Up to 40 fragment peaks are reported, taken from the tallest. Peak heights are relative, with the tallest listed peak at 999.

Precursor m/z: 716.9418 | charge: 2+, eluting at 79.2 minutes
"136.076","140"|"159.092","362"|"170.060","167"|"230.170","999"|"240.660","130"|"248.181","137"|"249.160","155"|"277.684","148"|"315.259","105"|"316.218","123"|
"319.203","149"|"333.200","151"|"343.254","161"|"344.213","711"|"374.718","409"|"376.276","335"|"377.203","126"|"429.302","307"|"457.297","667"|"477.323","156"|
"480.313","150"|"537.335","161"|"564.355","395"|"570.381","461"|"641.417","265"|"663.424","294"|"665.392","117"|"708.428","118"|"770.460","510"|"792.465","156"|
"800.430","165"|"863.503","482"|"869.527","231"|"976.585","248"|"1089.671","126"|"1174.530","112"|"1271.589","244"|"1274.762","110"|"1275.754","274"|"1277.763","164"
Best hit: [+229.1629]-NLIAEVSTK[+229.1629] [firm]
PTMs: a TMT 6/10/11-plex tag on the N-terminus and a TMT 6/10/11-plex tag on K9
Formula: C58[13C]8H115N13[15N]2O19
Monoisotopic mass: 1431.8703 Da
Bonds covered: 8 of 8
Protein match: Carbamoyl-phosphate synthase [ammonia], mitochondrial (Cps1, Q8C196)
Location: 199-207
Neutral mass: 1431.869 Da
Specificity: one end was not made by the enzyme
Order not shown by the fragments: none
Peak assignments: 230.170 cleaved tag | 316.218 a1 | 344.213 b1 | 376.276 y1 | 429.302 a2 | 457.297 b2 | 477.323 y2 | 564.355 y3 | 570.381 b3 | 641.417 b4 | 663.424 y4 | 708.428 p-NH3^2 | 770.460 b5 | 792.465 y5 | 863.503 y6 | 869.527 b6 | 976.585 y7 | 1089.671 y8

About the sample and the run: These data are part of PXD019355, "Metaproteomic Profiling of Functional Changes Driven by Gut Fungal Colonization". Organism of origin: Mus musculus. Gnotobiotic mice were colonized with a bacterial consortium, a fungal consortium, both, or kept germ-free to study how gut fungi change the host proteome. Jejunal tissue was analysed with TMT 6-plex labelling, with several samples mixed in each run. Digestion: trypsin. MS instrument: Orbitrap Fusion Lumos | fragmentation: HCD.